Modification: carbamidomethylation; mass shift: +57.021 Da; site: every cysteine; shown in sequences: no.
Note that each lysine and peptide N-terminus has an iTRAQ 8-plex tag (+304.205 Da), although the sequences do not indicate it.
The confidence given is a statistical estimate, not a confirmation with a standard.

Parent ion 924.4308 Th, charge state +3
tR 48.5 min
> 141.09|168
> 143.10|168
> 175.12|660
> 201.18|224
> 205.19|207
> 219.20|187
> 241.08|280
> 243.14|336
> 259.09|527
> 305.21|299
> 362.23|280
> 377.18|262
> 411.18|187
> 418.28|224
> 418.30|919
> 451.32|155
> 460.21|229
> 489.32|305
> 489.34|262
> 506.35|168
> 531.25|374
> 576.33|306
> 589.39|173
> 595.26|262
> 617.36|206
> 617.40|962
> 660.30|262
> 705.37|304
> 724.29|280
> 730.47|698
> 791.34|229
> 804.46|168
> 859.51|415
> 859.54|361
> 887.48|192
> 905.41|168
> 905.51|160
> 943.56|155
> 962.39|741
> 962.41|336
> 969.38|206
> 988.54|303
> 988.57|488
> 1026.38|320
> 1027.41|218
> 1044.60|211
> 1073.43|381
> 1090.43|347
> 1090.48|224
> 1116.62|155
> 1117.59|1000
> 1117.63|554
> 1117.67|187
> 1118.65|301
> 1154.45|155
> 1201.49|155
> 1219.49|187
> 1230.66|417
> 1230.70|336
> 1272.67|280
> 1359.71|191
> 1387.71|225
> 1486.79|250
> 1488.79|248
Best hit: IAQLEEELEEEQGNMEAM(+15.99)SDR
Confidence in the match: 98%
Chemical formula: C105[13C]7H183N30[15N]O46S2 | Calculated mass: 2770.2580 Da | Explained intensity: 43% | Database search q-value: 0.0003 | Protein's organism: Felis catus | Observed mass: 2770.271 Da
Fragment ions: [(175.12, "y(1)"), (377.18, "y(3)"), (595.26, "y(5)"), (724.29, "y(6)"), (969.38, "y(8)"), (1026.38, "y(9)"), (1154.45, "y(10)"), (418.30, "b(1)"), (489.34, "b(2)"), (617.40, "b(3)"), (730.47, "b(4)"), (859.51, "b(5)"), (988.57, "b(6)"), (1117.59, "b(7)"), (1230.70, "b(8)"), (1359.71, "b(9)"), (1488.79, "b(10)"), (460.21, "y(4)-64"), (531.25, "y(5)-64"), (791.34, "y(7)-64"), (589.39, "a(3)")]

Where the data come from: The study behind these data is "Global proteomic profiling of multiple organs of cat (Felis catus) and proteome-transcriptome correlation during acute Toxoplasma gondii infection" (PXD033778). The specimen is from Felis catus. The sample: time: 7 days post-infection. Proteins were subjected to digestion with trypsin. Analysis was carried out on TripleTOF 5600.